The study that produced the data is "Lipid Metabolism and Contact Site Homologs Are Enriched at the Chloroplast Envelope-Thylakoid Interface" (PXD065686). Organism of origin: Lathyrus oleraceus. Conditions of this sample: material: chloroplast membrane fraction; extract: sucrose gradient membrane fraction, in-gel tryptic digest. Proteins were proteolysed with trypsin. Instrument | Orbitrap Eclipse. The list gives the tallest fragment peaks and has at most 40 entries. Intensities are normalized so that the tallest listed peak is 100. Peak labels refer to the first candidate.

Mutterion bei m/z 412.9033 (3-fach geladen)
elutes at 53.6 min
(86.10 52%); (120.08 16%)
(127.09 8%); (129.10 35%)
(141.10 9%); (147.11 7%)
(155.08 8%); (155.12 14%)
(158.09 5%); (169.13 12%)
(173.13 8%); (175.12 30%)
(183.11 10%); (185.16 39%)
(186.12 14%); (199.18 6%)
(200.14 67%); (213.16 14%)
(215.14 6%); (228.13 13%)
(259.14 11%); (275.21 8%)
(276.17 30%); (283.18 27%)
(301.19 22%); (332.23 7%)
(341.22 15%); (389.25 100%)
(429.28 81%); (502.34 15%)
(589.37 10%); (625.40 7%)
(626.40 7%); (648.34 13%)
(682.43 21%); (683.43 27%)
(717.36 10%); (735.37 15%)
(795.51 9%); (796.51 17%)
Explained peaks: 175.12 [y1], 276.17 [y2], 389.25 [y3], 502.34 [y4], 589.37 [y5], 648.34 [b6], 735.37 [b7], 158.09 [y1-NH3], 259.14 [y2-NH3], 186.12 [y3-H2O^2], 141.10 [b3-H2O^2], 717.36 [b7-H2O], 86.10 [imm. L/I], 120.08 [imm. F]
Sequence: KLGFSDSIITR
Chance of being right: 0.99
Mods: none; Formula: C55H93N15O17; Matched intensity: 40%; Bond coverage: 5 of 10; Protein match: Amine oxidase domain-containing protein (KIW84_015059, A0A9D5BPR0); Location: 191-201; Organism: Pisum sativum; Neutral mass: 1235.688 Da
Likely also present: NILVIGPVPGKK (3+), giving 147.11 [y1], 228.13 [b2], 275.21 [y2], 332.23 [y3], 341.22 [b3], 429.28 [y4], 625.40 [y6], 682.43 [y7], 795.51 [y8]